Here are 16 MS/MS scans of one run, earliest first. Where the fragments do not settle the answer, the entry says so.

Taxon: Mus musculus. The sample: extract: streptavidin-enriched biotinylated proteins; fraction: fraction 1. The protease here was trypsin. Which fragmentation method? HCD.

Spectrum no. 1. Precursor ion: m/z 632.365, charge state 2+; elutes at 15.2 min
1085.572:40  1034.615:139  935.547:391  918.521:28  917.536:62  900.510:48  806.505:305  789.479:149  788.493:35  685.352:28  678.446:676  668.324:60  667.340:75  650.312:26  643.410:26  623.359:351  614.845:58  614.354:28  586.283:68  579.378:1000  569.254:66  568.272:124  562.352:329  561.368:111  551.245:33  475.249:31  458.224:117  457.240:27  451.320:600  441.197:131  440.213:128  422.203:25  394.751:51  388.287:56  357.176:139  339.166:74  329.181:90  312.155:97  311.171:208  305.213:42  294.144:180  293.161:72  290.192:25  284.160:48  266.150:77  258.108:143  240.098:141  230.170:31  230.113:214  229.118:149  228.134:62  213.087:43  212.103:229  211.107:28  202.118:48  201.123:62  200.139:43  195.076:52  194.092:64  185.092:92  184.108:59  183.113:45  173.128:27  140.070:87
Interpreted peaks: 173.13 is internal TV-CO, 183.11 is internal TV-H2O, 200.14 is internal QV-CO, 201.12 is internal TV, 202.12 is a2, 211.11 is internal VE-H2O, 212.10 is b2-H2O, 213.09 is b2-NH3, 228.13 is internal QV, 229.12 is internal VE, 230.11 is b2, 240.10 is internal EQ-H2O, 258.11 is internal EQ, 305.21 is whole tag, 311.17 is b3-H2O, 312.16 is b3-NH3, 329.18 is b3, 339.17 is internal VEQ-H2O, 357.18 is internal VEQ, 440.21 is b4-H2O, 441.20 is b4-NH3, 451.32 is y1, 458.22 is b4, 561.37 is y2-H2O, 562.35 is y2-NH3, 568.27 is b5-H2O, 569.25 is b5-NH3, 579.38 is y2, 586.28 is b5, 623.36 is precursor-H2O^2, 667.34 is b6-H2O, 668.32 is b6-NH3, 678.45 is y3, 685.35 is b6, 788.49 is y4-H2O, 789.48 is y4-NH3, 806.51 is y4, 917.54 is y5-H2O, 918.52 is y5-NH3, 935.55 is y5, 1034.62 is y6
Sequence: QTVEQVQK[TMTpro]
Reliability: 99%
Other possibilities: none in contention
Chemical formula: C48[13C]7H95N13[15N]2O18 | Measured neutral mass: 1262.715 Da | Residues whose order the peaks leave open: Q1-T2

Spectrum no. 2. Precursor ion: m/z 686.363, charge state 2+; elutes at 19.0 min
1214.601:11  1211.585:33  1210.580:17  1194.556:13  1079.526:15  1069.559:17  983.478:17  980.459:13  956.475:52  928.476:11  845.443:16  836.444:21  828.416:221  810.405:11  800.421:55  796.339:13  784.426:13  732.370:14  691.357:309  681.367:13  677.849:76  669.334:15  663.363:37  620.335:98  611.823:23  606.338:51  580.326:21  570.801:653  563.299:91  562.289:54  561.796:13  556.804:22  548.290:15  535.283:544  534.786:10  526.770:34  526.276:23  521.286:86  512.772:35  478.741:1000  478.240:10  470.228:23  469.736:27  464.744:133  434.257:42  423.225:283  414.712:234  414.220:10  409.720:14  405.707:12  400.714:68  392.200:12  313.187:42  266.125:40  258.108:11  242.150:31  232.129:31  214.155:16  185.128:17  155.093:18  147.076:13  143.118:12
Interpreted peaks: 185.13 is internal LA, 214.16 is internal QL-CO, 232.13 is y2, 242.15 is internal QL, 258.11 is internal EQ, 266.13 is internal QH, 313.19 is internal QLA, 405.71 is b4-H2O^2, 414.71 is b4^2, 434.26 is b1, 469.74 is y8^2, 470.23 is b5-NH3^2, 478.74 is b5^2, 526.28 is b6-H2O^2, 526.77 is b6-NH3^2, 535.28 is b6^2, 561.80 is b7-H2O^2, 562.29 is b7-NH3^2, 563.30 is b2, 570.80 is b7^2, 611.82 is b8-NH3^2, 620.34 is b8^2, 663.36 is a3, 677.85 is precursor-NH3^2, 681.37 is y6, 691.36 is b3, 800.42 is a4, 810.41 is b4-H2O, 828.42 is b4, 928.48 is a5, 956.48 is b5, 1069.56 is b6
Sequence: [TMTpro]-EEQHQLAVN
Reliability: 99%
Other possibilities: none in contention
Chemical formula: C52[13C]7H95N15[15N]2O20 | Measured neutral mass: 1370.711 Da | Residues whose order the peaks leave open: none

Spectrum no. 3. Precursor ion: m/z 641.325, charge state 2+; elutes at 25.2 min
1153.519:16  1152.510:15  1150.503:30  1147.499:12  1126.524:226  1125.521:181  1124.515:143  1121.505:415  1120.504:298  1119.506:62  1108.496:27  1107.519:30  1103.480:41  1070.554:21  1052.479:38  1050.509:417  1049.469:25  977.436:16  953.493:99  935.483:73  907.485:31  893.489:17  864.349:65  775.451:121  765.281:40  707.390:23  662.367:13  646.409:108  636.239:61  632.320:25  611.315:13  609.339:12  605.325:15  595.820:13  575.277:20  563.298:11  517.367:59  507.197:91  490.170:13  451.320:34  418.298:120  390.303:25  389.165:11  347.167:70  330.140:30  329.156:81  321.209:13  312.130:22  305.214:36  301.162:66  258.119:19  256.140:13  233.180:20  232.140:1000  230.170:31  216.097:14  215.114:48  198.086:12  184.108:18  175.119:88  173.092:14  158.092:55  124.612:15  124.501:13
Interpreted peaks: 158.09 is y1-NH3, 175.12 is y1, 215.11 is y2-NH3, 232.14 is y2, 305.21 is whole tag, 329.16 is y3-H2O, 330.14 is y3-NH3, 347.17 is y3, 390.30 is a1, 418.30 is b1, 490.17 is y4-NH3, 507.20 is y4, 517.37 is b2, 632.32 is precursor-H2O^2, 636.24 is y5, 646.41 is b3, 765.28 is y6, 775.45 is b4, 864.35 is y7, 907.49 is a5, 935.48 is b5, 1050.51 is b6
Sequence: [TMTpro]-LVEEC[Carbamidomethyl]N[Deamidated]GR
Reliability: 99%
Other possibilities: none in contention
Chemical formula: C46[13C]7H89N13[15N]2O19S | Measured neutral mass: 1280.635 Da | Residues whose order the peaks leave open: none

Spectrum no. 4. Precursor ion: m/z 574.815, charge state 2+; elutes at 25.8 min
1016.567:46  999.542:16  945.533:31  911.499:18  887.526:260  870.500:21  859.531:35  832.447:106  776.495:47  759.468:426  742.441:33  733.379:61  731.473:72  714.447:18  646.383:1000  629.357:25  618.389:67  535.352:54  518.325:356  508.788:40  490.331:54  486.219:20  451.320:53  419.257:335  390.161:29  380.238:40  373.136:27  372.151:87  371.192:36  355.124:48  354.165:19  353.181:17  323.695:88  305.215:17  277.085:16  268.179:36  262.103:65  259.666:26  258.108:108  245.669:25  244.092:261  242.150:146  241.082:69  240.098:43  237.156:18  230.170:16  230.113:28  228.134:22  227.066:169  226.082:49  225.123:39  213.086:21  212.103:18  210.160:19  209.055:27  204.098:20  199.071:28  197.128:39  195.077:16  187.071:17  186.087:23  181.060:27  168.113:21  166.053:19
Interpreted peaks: 228.13 is internal VQ, 230.11 is internal QE-CO, 240.10 is internal QE-H2O, 242.15 is internal QL, 244.09 is y2-H2O, 258.11 is internal QE, 262.10 is y2, 305.22 is whole tag, 353.18 is internal LQE-H2O, 371.19 is internal LQE, 372.15 is y3-H2O, 373.14 is y3-NH3, 390.16 is y3, 419.26 is b1, 486.22 is y4-NH3, 490.33 is a2, 518.33 is b2, 618.39 is a3, 629.36 is b3-NH3, 646.38 is b3, 731.47 is a4, 742.44 is b4-NH3, 759.47 is b4, 859.53 is a5, 870.50 is b5-NH3, 887.53 is b5, 999.54 is b6-NH3, 1016.57 is b6
Sequence: [TMTpro]-NVQLQEN
Reliability: 99%
Other possibilities: none in contention
Chemical formula: C42[13C]7H82N12[15N]2O17 | Measured neutral mass: 1147.615 Da | Residues whose order the peaks leave open: none

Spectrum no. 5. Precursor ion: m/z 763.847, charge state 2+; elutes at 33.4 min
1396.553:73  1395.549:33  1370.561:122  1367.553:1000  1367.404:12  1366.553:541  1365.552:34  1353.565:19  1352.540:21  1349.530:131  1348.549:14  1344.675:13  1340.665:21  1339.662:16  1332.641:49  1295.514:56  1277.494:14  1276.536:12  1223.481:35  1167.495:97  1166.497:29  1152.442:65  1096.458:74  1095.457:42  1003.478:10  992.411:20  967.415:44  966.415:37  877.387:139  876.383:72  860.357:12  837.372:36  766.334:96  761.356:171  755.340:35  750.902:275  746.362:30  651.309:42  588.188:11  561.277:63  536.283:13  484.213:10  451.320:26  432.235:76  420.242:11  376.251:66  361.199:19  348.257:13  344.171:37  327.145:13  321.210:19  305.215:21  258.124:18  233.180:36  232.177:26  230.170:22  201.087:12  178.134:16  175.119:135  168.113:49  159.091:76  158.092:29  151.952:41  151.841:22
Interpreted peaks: 158.09 is y1-NH3, 159.09 is imm W, 175.12 is y1, 305.22 is whole tag, 344.17 is y2-NH3, 348.26 is a1, 361.20 is y2, 376.25 is b1, 432.24 is y3, 536.28 is b2, 561.28 is y4, 651.31 is b3, 755.34 is precursor-NH3^2, 761.36 is y6, 766.33 is b4, 837.37 is b5, 876.38 is y7, 966.42 is b6, 967.42 is b6 13C, 1095.46 is b7, 1166.50 is b8
Sequence: [TMTpro]-AC[Carbamidomethyl]DDAEEAWR
Reliability: 99%
Other possibilities: none in contention
Chemical formula: C57[13C]7H96N16[15N]2O23S | Measured neutral mass: 1525.679 Da | Residues whose order the peaks leave open: none

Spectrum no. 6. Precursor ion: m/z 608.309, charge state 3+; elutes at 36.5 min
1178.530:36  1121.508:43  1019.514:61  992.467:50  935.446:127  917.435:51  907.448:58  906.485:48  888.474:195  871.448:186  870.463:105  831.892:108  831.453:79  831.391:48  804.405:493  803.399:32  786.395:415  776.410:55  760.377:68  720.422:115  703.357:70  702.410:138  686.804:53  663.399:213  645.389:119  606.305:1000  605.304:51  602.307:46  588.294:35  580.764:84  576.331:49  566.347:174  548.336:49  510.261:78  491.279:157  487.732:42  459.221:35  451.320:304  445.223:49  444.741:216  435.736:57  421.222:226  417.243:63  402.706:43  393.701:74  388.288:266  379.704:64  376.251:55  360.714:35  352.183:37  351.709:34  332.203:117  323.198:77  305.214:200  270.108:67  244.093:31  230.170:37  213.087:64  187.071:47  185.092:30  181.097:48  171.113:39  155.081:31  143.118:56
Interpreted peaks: 155.08 is internal GP, 185.09 is internal DP-CO, 213.09 is internal DP, 270.11 is internal GPD, 305.21 is whole tag, 323.20 is y3-H2O^2, 332.20 is y3^2, 351.71 is y4-H2O^2, 360.71 is y4^2, 376.25 is b1, 435.74 is y6-H2O^2, 444.74 is y6^2, 451.32 is y1, 491.28 is b2, 510.26 is y7^2, 548.34 is y2-H2O, 566.35 is y2, 588.29 is b3-H2O, 602.31 is precursor-H2O^3, 606.31 is b3, 645.39 is y3-H2O, 663.40 is y3, 702.41 is y4-H2O, 703.36 is b4, 720.42 is y4, 776.41 is a5, 786.40 is b5-H2O, 804.41 is b5, 831.45 is y5, 870.46 is y6-H2O, 871.45 is y6-NH3, 888.47 is y6, 907.45 is a6, 917.44 is b6-H2O, 935.45 is b6, 992.47 is b7, 1019.51 is y7
Sequence: [TMTpro]-ADDPTMGE[Dehydrated]GPDK[TMTpro]
Reliability: 70%
Other possibilities: [TMTpro]-ADDPTMGEGPD[Dehydrated]K[TMTpro] (prob. 5%)
The peaks do not settle the modification site.
Measured neutral mass: 1821.905 Da

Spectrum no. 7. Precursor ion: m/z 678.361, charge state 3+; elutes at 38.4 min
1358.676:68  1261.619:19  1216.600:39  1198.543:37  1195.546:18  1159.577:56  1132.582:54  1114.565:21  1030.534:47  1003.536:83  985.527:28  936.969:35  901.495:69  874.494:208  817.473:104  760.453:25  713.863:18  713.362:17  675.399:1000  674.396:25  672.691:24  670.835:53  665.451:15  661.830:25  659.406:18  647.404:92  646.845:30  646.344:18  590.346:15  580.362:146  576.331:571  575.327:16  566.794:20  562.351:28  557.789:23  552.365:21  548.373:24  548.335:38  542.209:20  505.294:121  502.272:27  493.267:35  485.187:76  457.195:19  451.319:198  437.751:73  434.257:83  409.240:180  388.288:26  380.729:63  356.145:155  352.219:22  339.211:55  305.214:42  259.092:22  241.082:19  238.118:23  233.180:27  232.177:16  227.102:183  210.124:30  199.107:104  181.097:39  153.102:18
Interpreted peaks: none made
Sequence: unassigned
Measured neutral mass: 2032.061 Da

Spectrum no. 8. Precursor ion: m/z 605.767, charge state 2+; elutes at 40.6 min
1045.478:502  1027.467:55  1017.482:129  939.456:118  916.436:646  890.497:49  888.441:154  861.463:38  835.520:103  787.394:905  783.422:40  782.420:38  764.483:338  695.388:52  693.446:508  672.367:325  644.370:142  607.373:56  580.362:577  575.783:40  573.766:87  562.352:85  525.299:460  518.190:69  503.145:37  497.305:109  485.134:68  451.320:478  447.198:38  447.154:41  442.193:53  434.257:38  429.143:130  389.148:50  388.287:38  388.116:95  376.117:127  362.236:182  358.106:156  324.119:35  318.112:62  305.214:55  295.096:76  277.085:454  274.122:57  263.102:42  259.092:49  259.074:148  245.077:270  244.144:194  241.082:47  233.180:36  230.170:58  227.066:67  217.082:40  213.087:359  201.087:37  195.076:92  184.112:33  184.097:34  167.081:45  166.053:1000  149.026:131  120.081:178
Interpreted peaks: 120.08 is imm F, 166.05 is y1, 217.08 is internal DE-CO, 227.07 is internal DE-H2O, 241.08 is internal EE-H2O, 245.08 is internal DE, 259.09 is internal EE, 263.10 is internal FD, 277.09 is y2-H2O, 295.10 is y2, 305.21 is whole tag, 362.24 is b1, 497.31 is a2, 525.30 is b2, 573.77 is precursor-CH4SO^2, 644.37 is a3, 672.37 is b3, 787.39 is b4, 888.44 is a5, 916.44 is b5, 1017.48 is a6, 1027.47 is b6-H2O, 1045.48 is b6
Sequence: [TMTpro]-GYFDEEM[Oxidation]
Reliability: 99%
Other possibilities: none in contention
Chemical formula: C47[13C]7H76N8[15N]2O19S | Measured neutral mass: 1209.519 Da | Residues whose order the peaks leave open: none

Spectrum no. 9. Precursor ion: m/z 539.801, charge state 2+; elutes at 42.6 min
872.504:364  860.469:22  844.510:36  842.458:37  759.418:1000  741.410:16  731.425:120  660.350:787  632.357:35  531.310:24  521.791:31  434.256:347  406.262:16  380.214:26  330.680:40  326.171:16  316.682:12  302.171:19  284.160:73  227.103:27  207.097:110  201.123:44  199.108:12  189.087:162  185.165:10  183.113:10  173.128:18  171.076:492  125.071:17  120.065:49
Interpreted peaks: 120.07 is y1, 173.13 is internal LS-CO, 183.11 is internal LS-H2O, 189.09 is y2-H2O, 199.11 is internal PE-CO, 201.12 is internal LS, 207.10 is y2, 227.10 is internal PE, 302.17 is y3-H2O, 326.17 is internal PEV, 406.26 is a1, 434.26 is b1, 531.31 is b2, 632.36 is a3, 660.35 is b3, 731.43 is a4, 741.41 is b4-H2O, 759.42 is b4, 844.51 is a5, 872.50 is b5
Sequence: [TMTpro]-EPEVLST
Reliability: 99%
Other possibilities: none in contention
Chemical formula: C41[13C]7H80N8[15N]2O17 | Measured neutral mass: 1077.587 Da | Residues whose order the peaks leave open: none

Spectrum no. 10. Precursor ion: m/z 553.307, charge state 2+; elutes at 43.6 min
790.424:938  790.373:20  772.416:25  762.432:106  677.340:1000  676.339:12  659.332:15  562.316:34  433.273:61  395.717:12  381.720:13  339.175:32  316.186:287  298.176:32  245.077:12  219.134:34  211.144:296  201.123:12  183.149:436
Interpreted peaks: 183.15 is internal IP-CO, 201.12 is y2-H2O, 211.14 is internal IP, 219.13 is y2, 245.08 is internal ED, 298.18 is y3-H2O, 316.19 is y3, 433.27 is b1, 562.32 is b2, 659.33 is b3-H2O, 677.34 is b3, 762.43 is a4, 772.42 is b4-H2O, 790.42 is b4
Sequence: [TMTpro]-QEDIPIS
Reliability: 99%
Other possibilities: none in contention
Chemical formula: C42[13C]7H81N9[15N]2O17 | Measured neutral mass: 1104.599 Da | Residues whose order the peaks leave open: I6-S7

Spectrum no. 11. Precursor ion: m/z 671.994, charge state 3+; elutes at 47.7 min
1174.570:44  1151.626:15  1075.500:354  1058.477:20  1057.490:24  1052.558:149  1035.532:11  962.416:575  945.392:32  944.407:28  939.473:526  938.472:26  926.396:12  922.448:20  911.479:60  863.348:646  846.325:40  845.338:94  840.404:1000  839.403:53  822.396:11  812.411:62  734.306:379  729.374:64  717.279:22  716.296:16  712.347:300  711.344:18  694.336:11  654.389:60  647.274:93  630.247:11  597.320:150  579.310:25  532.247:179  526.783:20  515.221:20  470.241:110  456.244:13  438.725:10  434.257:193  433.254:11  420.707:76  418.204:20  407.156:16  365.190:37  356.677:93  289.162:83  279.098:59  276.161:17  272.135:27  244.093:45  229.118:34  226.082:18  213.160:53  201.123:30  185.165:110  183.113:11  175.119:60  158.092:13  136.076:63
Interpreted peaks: 136.08 is imm Y, 158.09 is y1-NH3, 175.12 is y1, 185.17 is internal VL-CO, 201.12 is internal VE-CO, 213.16 is internal VL, 229.12 is internal VE, 244.09 is internal DQ, 272.14 is y2-NH3, 279.10 is internal YD, 289.16 is y2, 407.16 is internal YDQ, 418.20 is y3, 434.26 is b1, 456.24 is internal DQVL, 515.22 is y4-NH3, 532.25 is y4, 579.31 is b2-H2O, 597.32 is b2, 630.25 is y5-NH3, 647.27 is y5, 694.34 is b3-H2O, 712.35 is b3, 716.30 is y6-H2O, 717.28 is y6-NH3, 734.31 is y6, 812.41 is a4, 822.40 is b4-H2O, 840.40 is b4, 845.34 is y7-H2O, 846.33 is y7-NH3, 863.35 is y7, 911.48 is a5, 922.45 is b5-NH3, 939.47 is b5, 944.41 is y8-H2O, 945.39 is y8-NH3, 962.42 is y8, 1035.53 is b6-NH3, 1052.56 is b6, 1057.49 is y9-H2O, 1058.48 is y9-NH3, 1075.50 is y9, 1151.63 is b7, 1174.57 is y10
Sequence: [TMTpro]-EYDQVLVESDNENR
Reliability: 99%
Other possibilities: none in contention
Chemical formula: C78[13C]7H133N21[15N]2O33 | Measured neutral mass: 2012.960 Da | Residues whose order the peaks leave open: none

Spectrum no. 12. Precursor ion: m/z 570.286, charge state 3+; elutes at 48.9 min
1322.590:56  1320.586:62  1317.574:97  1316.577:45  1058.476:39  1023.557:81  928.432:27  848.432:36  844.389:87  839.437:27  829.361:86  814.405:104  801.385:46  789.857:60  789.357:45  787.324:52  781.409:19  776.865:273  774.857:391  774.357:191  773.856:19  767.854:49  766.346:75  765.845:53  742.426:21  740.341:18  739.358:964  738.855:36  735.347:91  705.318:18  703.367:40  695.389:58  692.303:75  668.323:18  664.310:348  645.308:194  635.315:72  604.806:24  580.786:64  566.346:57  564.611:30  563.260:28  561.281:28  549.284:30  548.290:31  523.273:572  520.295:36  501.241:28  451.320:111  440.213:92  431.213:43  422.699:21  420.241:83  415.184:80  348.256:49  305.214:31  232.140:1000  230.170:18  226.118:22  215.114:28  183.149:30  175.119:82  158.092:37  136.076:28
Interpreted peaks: 158.09 is y1-NH3, 175.12 is y1, 215.11 is y2-NH3, 232.14 is y2, 305.21 is whole tag, 420.24 is b1, 422.70 is y8-NH3^2, 431.21 is y8^2, 523.27 is y10^2, 549.28 is b2, 564.61 is precursor-NH3^3, 580.79 is y11^2, 645.31 is y12^2, 664.31 is b3, 735.35 is b4, 844.39 is y8-NH3, 848.43 is b5
Sequence: [TMTpro]-DEDALPLQGPDGR + a sodium ion in place of a proton (+21.982 Da) (site open)
Reliability: 90%
Other possibilities: none in contention
Measured neutral mass: 1707.836 Da

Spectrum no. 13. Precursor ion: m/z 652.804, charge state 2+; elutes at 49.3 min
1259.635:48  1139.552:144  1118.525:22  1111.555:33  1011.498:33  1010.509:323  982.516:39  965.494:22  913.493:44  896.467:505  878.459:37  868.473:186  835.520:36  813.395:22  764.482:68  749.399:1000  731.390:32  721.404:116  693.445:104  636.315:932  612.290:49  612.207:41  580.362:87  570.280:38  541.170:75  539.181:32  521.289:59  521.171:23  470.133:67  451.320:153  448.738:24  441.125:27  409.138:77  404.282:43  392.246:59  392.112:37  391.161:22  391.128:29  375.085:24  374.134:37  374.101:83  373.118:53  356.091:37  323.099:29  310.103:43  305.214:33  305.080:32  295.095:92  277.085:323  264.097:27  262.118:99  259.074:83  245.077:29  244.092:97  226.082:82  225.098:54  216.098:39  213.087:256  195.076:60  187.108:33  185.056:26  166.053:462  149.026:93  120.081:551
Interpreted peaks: 120.08 is imm F, 166.05 is y1, 216.10 is internal NE-CO, 226.08 is internal NE-H2O, 244.09 is internal NE, 245.08 is internal ED, 262.12 is internal FN, 277.09 is y2-H2O, 295.10 is y2, 305.21 is whole tag, 391.13 is y3-H2O, 391.16 is internal FNE, 392.11 is y3-NH3, 392.25 is b1, 409.14 is y3, 521.29 is b2, 539.18 is y4-NH3, 636.32 is b3, 721.40 is a4, 731.39 is b4-H2O, 749.40 is b4, 868.47 is a5, 878.46 is b5-H2O, 896.47 is b5, 982.52 is a6, 1010.51 is b6, 1111.56 is a7, 1139.55 is b7
Sequence: [TMTpro]-SEDLFNEM[Oxidation]
Reliability: 99%
Other possibilities: none in contention
Chemical formula: C49[13C]7H86N10[15N]2O21S | Measured neutral mass: 1303.593 Da | Residues whose order the peaks leave open: none

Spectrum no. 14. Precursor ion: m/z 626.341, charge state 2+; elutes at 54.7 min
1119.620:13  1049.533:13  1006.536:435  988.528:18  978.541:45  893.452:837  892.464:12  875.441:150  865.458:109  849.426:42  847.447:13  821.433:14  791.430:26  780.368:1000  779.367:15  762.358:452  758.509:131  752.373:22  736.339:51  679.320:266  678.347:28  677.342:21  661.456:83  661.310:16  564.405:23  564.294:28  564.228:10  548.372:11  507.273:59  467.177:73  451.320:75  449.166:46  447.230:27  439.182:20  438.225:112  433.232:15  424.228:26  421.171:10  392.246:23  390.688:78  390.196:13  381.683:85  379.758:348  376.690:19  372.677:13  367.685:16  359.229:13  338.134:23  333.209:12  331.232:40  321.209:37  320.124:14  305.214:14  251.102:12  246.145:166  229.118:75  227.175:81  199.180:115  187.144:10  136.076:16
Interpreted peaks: 199.18 is internal IL-CO, 227.18 is internal IL, 229.12 is y2-NH3, 246.15 is y2, 305.21 is whole tag, 359.23 is y3, 392.25 is b1, 507.27 is b2, 564.29 is b3, 661.31 is b4-H2O, 679.32 is b4, 752.37 is a5, 762.36 is b5-H2O, 780.37 is b5, 865.46 is a6, 875.44 is b6-H2O, 893.45 is b6, 978.54 is a7, 988.53 is b7-H2O, 1006.54 is b7, 1119.62 is b8
Sequence: [TMTpro]-SDGDTILLN
Reliability: 99%
Other possibilities: none in contention
Chemical formula: C47[13C]7H91N11[15N]2O20 | Measured neutral mass: 1250.667 Da | Residues whose order the peaks leave open: none

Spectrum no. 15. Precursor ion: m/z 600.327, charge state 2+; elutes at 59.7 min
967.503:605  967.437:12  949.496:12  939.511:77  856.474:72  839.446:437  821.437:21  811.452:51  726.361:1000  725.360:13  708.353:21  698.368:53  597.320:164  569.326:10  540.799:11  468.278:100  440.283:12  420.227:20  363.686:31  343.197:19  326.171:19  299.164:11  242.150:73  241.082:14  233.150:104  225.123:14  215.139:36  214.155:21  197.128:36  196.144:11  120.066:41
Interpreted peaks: 120.07 is y1, 214.16 is internal LQ-CO, 215.14 is y2-H2O, 233.15 is y2, 242.15 is internal LQ, 343.20 is y3-H2O, 440.28 is a1, 468.28 is b1, 569.33 is a2, 597.32 is b2, 698.37 is a3, 708.35 is b3-H2O, 726.36 is b3, 811.45 is a4, 821.44 is b4-H2O, 839.45 is b4, 939.51 is a5, 949.50 is b5-H2O, 967.50 is b5
Sequence: [TMTpro]-YEELQIT
Reliability: 99%
Other possibilities: none in contention
Chemical formula: C48[13C]7H87N9[15N]2O18 | Measured neutral mass: 1198.639 Da | Residues whose order the peaks leave open: none

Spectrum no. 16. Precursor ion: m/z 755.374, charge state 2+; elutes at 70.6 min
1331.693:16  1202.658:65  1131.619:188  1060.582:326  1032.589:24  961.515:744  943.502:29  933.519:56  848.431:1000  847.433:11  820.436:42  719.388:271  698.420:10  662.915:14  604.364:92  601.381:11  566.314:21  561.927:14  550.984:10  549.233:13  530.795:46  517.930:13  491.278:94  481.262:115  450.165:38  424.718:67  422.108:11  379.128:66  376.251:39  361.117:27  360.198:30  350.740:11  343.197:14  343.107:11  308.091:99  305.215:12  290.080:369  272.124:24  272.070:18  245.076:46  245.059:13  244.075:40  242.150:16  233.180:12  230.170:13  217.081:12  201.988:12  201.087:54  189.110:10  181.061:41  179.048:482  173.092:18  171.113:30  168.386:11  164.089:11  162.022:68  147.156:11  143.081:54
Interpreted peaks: 143.08 is internal AA, 171.11 is internal VA, 173.09 is internal AE-CO, 179.05 is y1, 201.09 is internal AE, 217.08 is internal DE-CO, 242.15 is internal VAA, 245.08 is internal DE, 272.12 is internal AAE, 290.08 is y2-H2O, 305.22 is whole tag, 308.09 is y2, 361.12 is y3-H2O, 376.25 is b1, 379.13 is y3, 450.17 is y4, 491.28 is b2, 549.23 is y5, 604.36 is b3, 719.39 is b4, 820.44 is a5, 848.43 is b5, 933.52 is a6, 943.50 is b6-H2O, 961.52 is b6, 1032.59 is a7, 1060.58 is b7, 1131.62 is b8, 1202.66 is b9, 1331.69 is b10
Sequence: [TMTpro]-ADLDELVAAEC[Carbamidomethyl]
Reliability: 99%
Other possibilities: none in contention
Chemical formula: C57[13C]7H105N13[15N]2O24S | Measured neutral mass: 1508.733 Da | Residues whose order the peaks leave open: none